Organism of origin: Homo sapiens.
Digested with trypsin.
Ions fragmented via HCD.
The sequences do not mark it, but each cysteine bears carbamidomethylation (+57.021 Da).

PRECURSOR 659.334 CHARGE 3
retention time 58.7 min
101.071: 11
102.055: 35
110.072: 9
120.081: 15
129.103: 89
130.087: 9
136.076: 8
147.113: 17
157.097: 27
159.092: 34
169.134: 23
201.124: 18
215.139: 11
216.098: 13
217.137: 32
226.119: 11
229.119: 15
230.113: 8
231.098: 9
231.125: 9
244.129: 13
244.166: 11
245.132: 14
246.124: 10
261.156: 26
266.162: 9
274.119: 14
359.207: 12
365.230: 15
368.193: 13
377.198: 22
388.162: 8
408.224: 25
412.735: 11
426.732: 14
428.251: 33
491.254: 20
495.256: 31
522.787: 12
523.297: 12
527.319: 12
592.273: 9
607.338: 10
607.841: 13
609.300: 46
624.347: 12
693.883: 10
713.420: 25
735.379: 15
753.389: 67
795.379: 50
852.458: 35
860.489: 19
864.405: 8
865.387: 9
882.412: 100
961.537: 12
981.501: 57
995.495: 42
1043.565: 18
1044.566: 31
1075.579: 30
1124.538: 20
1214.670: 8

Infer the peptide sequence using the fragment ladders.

The neutral mass calculated from the precursor m/z 659.334 and charge 3+ is 1974.980 Da.

Reading from the C-terminal end, the y series starts at water plus a proton (19.018):
y1 147.113: +128.095 = K
y2 261.156: +114.043 = N
y3 408.224: +147.068 = F
y4 495.256: +87.032 = S
y5 609.300: +114.044 = N
y6 795.379: +186.079 = W
y7 882.412: +87.033 = S
y8 995.495: +113.083 = L/I
y9 1124.538: +129.043 = E
End of the y ladder to MH+: 851.45 = an unresolved gap

For the b series, read from the N-terminus and start from a proton (1.007):
b2 266.162: +265.155 = maybe H + K; order not shown
b3 365.230: +99.068 = V
b5 523.297: +158.067 = maybe A + S, or G + T; order not shown
b6 624.347: +101.050 = T
b7 753.389: +129.042 = E
b8 852.458: +99.069 = V
b9 981.501: +129.043 = E

Combined: [265.155]V[158.067]TEVELSWNSFNK. These steps give only the mass of each gap. L = Leu or Ile.

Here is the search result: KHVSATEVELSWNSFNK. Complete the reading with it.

KH weighs 265.154, for the gap of 265.155.
SA weighs 158.069, for the gap of 158.067.
The peptide's calculated mass is 1974.980 Da.

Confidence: almost certain
Identified fragments:
102.055 → imm(E)
110.072 → imm(H)
120.081 → imm(F)
129.103 → y1-H2O
130.087 → y1-NH3
147.113 → y1
159.092 → imm(W)
201.124 → internal LS
229.119 → internal EV
231.098 → internal TE
244.129 → y2-NH3
246.124 → internal SW-CO
261.156 → y2
266.162 → b2
274.119 → internal SW
365.230 → b3
368.193 → b7-H2O^2
377.198 → b7^2
388.162 → internal SWN
408.224 → y3
426.732 → b8^2
491.254 → b9^2
495.256 → y4
523.297 → b5
592.273 → y5-NH3
609.300 → y5
624.347 → b6
735.379 → b7-H2O
753.389 → b7
795.379 → y6
852.458 → b8
864.405 → y7-H2O
865.387 → y7-NH3
882.412 → y7
981.501 → b9
995.495 → y8
1124.538 → y9